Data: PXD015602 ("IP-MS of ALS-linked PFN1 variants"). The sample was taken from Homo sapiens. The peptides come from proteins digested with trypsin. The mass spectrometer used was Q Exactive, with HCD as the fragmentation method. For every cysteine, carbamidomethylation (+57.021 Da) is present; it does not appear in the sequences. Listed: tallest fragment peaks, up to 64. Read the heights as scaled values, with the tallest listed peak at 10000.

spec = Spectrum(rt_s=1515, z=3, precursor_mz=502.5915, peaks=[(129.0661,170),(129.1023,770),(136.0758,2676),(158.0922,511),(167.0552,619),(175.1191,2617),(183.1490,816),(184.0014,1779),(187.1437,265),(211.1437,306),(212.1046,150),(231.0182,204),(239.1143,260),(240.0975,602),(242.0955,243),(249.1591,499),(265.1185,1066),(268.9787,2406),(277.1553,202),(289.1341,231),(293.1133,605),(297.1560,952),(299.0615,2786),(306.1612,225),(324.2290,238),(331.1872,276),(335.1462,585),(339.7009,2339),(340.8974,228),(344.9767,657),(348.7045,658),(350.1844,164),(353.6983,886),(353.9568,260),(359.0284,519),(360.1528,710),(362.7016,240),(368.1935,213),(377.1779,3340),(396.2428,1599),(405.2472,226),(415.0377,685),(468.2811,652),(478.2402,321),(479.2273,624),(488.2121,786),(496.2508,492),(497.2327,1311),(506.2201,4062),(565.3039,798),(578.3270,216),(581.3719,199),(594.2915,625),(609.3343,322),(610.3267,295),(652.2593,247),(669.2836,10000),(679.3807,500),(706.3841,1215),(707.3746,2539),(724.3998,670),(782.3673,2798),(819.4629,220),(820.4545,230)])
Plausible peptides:
  QQKEPLIYESDR, probability 99%
Chemical formula: C65H104N18O23 | Calculated mass: 1504.7522 Da | Mass error: +0.3 ppm | Explained intensity: 69% | Bonds covered: 6 of 11 | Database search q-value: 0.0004 | Observed mass: 1504.753 Da
Explained peaks:
136.0758 → imm Y
158.0922 → y1-NH3
175.1191 → y1
183.1490 → int(PL-CO)
211.1437 → int(PL)
239.1143 → b2-H2O
240.0975 → b2-NH3
249.1591 → int(IY-CO)
265.1185 → int(YE-CO)
277.1553 → int(IY)
293.1133 → int(YE)
297.1560 → b5-H2O^2
306.1612 → b5^2
324.2290 → int(PLI)
335.1462 → y5^2
353.6983 → b6-H2O^2
360.1528 → y3-NH3
362.7016 → b6^2
368.1935 → b3-NH3
377.1779 → y3
468.2811 → int(KEPL)
488.2121 → y4-H2O
496.2508 → b4-H2O
497.2327 → b4-NH3
506.2201 → y4
565.3039 → b9^2
594.2915 → b5-NH3
652.2593 → y5-NH3
669.2836 → y5
706.3841 → b6-H2O
707.3746 → b6-NH3
724.3998 → b6
782.3673 → y6
820.4545 → b7-NH3